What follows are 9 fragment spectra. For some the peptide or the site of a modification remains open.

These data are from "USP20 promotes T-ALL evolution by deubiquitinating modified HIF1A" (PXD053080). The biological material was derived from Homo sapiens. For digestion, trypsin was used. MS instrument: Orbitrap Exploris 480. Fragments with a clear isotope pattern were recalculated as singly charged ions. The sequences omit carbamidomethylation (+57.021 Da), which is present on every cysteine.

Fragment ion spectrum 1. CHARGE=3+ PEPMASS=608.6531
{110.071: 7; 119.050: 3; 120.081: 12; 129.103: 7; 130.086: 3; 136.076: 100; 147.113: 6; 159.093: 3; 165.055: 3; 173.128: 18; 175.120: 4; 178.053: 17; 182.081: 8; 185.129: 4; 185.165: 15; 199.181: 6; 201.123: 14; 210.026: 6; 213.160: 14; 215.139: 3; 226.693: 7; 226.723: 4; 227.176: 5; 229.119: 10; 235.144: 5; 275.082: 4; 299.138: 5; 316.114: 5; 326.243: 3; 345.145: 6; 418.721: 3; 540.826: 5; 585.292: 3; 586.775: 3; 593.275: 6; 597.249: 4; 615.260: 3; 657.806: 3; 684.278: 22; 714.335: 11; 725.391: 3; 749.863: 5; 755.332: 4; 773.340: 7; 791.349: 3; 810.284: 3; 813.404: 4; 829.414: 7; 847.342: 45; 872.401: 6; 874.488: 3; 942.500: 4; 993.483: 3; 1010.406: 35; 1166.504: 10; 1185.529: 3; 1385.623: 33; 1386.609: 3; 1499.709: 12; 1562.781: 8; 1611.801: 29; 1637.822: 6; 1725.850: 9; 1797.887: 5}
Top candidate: VLLIAEECTKEEYVK
Estimated probability: 85%
Share of listed intensity explained: 37%
Cleavages seen: 6 of 14
Taxon: Homo sapiens
Measured neutral mass: 1822.937 Da
Ion assignments: 147.113 (y1) | 1185.529 (y9) | 593.275 (y9^2) | 657.806 (y10^2) | 1385.623 (y11) | 749.863 (y12^2) | 1611.801 (y13) | 213.160 (b2) | 326.243 (b3) | 129.103 (y1-18) | 130.086 (y1-17) | 185.165 (a2) | 136.076 (imm. Y)

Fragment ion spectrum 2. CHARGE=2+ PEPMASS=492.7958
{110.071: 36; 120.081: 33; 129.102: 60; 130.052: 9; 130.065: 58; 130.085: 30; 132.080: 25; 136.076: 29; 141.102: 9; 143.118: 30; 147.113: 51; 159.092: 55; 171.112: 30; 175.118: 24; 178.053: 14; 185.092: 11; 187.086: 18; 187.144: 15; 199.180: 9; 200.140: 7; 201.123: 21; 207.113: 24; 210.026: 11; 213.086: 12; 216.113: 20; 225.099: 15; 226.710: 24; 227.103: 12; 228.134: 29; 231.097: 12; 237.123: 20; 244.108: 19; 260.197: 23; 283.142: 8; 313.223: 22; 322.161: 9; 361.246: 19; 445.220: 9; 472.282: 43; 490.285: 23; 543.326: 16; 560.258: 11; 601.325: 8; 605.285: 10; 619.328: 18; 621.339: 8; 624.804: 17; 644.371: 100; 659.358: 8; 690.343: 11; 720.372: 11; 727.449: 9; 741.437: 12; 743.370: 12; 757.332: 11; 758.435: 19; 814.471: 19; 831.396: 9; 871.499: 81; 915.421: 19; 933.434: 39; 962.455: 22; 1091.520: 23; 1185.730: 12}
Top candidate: IGGITAPTVR
Estimated probability: 99%
Share of listed intensity explained: 27%
Cleavages seen: 7 of 9
Taxon: Homo sapiens
Measured neutral mass: 983.577 Da
Ion assignments: 175.118 (y1) | 472.282 (y4) | 543.326 (y5) | 644.371 (y6) | 814.471 (y8) | 871.499 (y9) | 171.112 (b2) | 228.134 (b3) | 143.118 (a2) | 200.140 (a3)

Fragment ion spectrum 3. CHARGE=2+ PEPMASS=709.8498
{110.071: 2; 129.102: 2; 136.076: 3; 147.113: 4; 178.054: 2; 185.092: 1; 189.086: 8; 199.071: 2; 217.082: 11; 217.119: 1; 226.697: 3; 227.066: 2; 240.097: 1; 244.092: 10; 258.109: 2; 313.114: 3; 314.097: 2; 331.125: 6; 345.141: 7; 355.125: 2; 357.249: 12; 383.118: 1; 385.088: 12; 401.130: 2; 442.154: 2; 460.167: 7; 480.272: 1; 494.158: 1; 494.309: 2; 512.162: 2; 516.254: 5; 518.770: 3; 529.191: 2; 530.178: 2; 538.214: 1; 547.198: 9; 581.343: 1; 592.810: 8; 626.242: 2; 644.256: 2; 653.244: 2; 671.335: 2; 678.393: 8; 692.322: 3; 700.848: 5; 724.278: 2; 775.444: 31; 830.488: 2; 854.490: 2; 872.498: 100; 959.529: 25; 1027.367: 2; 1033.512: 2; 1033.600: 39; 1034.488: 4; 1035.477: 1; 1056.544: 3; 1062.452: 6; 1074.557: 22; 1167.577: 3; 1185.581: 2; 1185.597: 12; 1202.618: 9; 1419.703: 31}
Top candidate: SEQDSPPPSHPLK
Estimated probability: 99%
Share of listed intensity explained: 72%
Cleavages seen: 10 of 12
Taxon: Homo sapiens
Measured neutral mass: 1417.685 Da
Ion assignments: 147.113 (y1) | 357.249 (y3) | 494.309 (y4) | 581.343 (y5) | 678.393 (y6) | 775.444 (y7) | 872.498 (y8) | 959.529 (y9) | 480.272 (y9^2) | 1074.557 (y10) | 1202.618 (y11) | 217.082 (b2) | 345.141 (b3) | 460.167 (b4) | 547.198 (b5) | 644.256 (b6) | 1062.452 (b10) | 129.102 (y1-18) | 854.490 (y8-18) | 1056.544 (y10-18) | 1185.597 (y11-17) | 592.810 (y11-18^2) | 199.071 (b2-18) | 442.154 (b4-18) | 529.191 (b5-18) | 530.178 (b5-17) | 626.242 (b6-18) | 724.278 (b7-17) | 189.086 (a2) | 700.848 (precursor-18^2) | 185.092 (internal-SP) | 240.097 (internal-EQ-18) | 244.092 (internal-QD) | 258.109 (internal-EQ) | 313.114 (internal-QDS-18) | 331.125 (internal-QDS) | 516.254 (internal-PPPSH) | 110.071 (imm. H)

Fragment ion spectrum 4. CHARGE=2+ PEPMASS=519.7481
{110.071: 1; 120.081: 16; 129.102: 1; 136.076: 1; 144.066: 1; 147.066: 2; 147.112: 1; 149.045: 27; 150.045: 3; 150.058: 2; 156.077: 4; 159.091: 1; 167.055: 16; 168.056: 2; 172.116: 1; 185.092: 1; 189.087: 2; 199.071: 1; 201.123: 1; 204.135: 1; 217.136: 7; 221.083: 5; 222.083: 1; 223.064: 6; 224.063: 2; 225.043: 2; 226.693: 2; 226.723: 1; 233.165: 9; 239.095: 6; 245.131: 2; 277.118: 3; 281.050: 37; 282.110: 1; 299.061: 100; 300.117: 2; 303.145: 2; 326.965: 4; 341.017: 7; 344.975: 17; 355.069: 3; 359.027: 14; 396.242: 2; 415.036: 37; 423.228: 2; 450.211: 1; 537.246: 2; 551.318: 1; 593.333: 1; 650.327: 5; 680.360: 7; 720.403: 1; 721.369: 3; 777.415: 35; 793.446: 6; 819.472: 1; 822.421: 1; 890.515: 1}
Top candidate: DTTALSFFH
Estimated probability: 90%
Share of listed intensity explained: 9%
Cleavages seen: 7 of 8
Taxon: Homo sapiens
Measured neutral mass: 1037.482 Da
Ion assignments: 156.077 (y1) | 303.145 (y2) | 450.211 (y3) | 537.246 (y4) | 650.327 (y5) | 721.369 (y6) | 822.421 (y7) | 199.071 (b2-18) | 300.117 (b3-18) | 189.087 (a2) | 110.071 (imm. H) | 120.081 (imm. F)

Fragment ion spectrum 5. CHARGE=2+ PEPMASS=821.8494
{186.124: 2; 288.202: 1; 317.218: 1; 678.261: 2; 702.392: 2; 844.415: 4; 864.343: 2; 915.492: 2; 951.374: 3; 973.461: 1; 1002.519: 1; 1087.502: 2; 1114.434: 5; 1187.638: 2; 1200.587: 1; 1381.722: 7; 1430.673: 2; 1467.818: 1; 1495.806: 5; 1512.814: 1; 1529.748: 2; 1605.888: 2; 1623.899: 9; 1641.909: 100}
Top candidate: AATGEVYSWGCGDGGR
Estimated probability: 90%
Share of listed intensity explained: 8%
Cleavages seen: 4 of 15
Taxon: Homo sapiens
Measured neutral mass: 1641.684 Da
Ion assignments: 678.261 (y7) | 864.343 (y8) | 951.374 (y9) | 1114.434 (y10)

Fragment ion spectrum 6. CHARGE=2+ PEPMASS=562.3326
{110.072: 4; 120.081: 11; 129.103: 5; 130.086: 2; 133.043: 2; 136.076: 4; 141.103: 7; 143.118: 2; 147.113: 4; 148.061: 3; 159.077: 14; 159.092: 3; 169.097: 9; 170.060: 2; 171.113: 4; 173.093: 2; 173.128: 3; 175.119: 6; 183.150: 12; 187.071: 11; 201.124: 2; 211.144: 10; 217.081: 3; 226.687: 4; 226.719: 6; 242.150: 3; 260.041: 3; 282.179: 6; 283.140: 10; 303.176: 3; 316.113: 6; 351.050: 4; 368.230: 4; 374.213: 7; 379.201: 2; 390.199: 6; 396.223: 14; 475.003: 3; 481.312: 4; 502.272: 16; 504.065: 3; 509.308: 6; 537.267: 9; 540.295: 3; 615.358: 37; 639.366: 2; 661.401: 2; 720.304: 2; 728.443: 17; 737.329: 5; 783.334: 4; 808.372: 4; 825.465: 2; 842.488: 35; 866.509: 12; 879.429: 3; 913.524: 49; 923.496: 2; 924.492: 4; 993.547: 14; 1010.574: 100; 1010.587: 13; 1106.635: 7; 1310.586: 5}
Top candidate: LQPGLIQAGAR
Estimated probability: 99%
Share of listed intensity explained: 43%
Cleavages seen: 8 of 10
Taxon: Homo sapiens
Measured neutral mass: 1122.651 Da
Ion assignments: 175.119 (y1) | 303.176 (y3) | 374.213 (y4) | 502.272 (y5) | 615.358 (y6) | 728.443 (y7) | 1010.574 (y10) | 242.150 (b2) | 396.223 (b4) | 509.308 (b5) | 993.547 (y10-17) | 379.201 (b4-17) | 368.230 (a4) | 481.312 (a5) | 283.140 (internal-QPG)

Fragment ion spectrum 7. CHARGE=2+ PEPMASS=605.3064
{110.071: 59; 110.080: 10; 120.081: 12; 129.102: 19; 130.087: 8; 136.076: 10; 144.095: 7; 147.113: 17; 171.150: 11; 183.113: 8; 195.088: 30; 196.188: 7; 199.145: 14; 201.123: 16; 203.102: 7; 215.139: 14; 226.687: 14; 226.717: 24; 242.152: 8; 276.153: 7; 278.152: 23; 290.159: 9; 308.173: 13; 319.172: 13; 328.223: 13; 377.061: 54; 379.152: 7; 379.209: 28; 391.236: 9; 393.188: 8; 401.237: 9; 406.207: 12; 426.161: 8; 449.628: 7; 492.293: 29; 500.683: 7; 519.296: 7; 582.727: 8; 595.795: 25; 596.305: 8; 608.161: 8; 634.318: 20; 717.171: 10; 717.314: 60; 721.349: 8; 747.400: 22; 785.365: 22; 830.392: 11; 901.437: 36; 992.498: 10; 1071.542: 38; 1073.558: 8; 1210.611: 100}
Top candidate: HGLALPEGDGSR picked at isotope +1
Estimated probability: 99%
Share of listed intensity explained: 38%
Cleavages seen: 6 of 11
Taxon: Homo sapiens
Measured neutral mass: 1208.598 Da (M+1 peak)
Ion assignments: 319.172 (y3) | 717.314 (y7) | 830.392 (y8) | 901.437 (y9) | 1071.542 (y11) | 195.088 (b2) | 308.173 (b3) | 379.209 (b4) | 492.293 (b5) | 290.159 (b3-18) | 595.795 (precursor-18^2) | 242.152 (internal-GLA) | 110.071 (imm. H)

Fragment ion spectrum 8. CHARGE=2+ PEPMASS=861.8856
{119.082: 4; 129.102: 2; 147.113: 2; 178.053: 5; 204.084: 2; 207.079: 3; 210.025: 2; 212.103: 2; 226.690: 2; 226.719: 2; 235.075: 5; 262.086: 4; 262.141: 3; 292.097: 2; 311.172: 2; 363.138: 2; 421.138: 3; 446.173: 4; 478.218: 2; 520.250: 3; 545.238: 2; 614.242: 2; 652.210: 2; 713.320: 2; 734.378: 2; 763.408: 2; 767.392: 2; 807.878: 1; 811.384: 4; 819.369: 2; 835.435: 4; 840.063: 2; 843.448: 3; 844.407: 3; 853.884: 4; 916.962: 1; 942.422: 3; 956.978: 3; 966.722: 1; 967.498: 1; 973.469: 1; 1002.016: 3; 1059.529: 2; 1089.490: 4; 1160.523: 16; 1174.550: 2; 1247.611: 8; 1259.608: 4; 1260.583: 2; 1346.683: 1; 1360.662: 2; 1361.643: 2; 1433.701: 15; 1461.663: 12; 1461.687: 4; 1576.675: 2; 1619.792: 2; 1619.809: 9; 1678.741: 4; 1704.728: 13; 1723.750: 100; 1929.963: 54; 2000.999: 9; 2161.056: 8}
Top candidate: TCTTVAFTQVNSEDK + a sodium ion in place of a proton (+21.982 Da) (site open)
Estimated probability: 40%
Measured neutral mass: 1721.757 Da
Ion assignments: 147.113 (y1) | 262.141 (y2) | 614.242 (y5) | 713.320 (y6) | 942.422 (y8) | 1089.490 (y9) | 545.238 (y9^2) | 1160.523 (y10) | 1259.608 (y11) | 1360.662 (y12) | 1461.687 (y13) | 262.086 (b2) | 363.138 (b3) | 1461.663 (b13) | 1576.675 (b14) | 129.102 (y1-18) | 446.173 (b4-18)

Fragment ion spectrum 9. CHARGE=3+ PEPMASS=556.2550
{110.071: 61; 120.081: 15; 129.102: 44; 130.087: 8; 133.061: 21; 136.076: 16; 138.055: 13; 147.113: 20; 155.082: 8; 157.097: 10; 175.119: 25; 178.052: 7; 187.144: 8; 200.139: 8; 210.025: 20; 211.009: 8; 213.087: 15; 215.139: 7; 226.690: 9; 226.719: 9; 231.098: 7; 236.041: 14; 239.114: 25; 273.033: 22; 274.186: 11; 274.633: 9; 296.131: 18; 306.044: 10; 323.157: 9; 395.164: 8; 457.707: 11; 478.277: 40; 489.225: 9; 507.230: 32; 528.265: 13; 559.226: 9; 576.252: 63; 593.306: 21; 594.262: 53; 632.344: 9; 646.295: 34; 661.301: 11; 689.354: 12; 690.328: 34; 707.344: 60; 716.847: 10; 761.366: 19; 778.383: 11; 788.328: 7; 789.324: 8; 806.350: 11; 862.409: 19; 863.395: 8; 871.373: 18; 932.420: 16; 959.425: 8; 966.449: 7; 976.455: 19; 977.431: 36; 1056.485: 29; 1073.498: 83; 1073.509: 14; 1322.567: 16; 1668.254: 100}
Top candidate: HTGPNSPDT[Dehydrated]ANDGFVR
Estimated probability: 60%
Close rivals: HTGPNSPD[Dehydrated]TANDGFVR (30%)
Localization is not certain.
Measured neutral mass: 1665.743 Da
Ion assignments for the leading candidate: 175.119 (y1) | 274.186 (y2) | 478.277 (y4) | 593.306 (y5) | 707.344 (y6) | 778.383 (y7) | 976.455 (y9) | 1073.498 (y10) | 239.114 (b2) | 296.131 (b3) | 507.230 (b5) | 594.262 (b6) | 806.350 (b8) | 690.328 (y6-17) | 761.366 (y7-17) | 959.425 (y9-17) | 1056.485 (y10-17) | 489.225 (b5-18) | 576.252 (b6-18) | 788.328 (b8-18) | 789.324 (b8-17) | 395.164 (b8-17^2) | 871.373 (b9-18) | 155.082 (internal-GP) | 213.087 (internal-PD) | 110.071 (imm. H) | 120.081 (imm. F)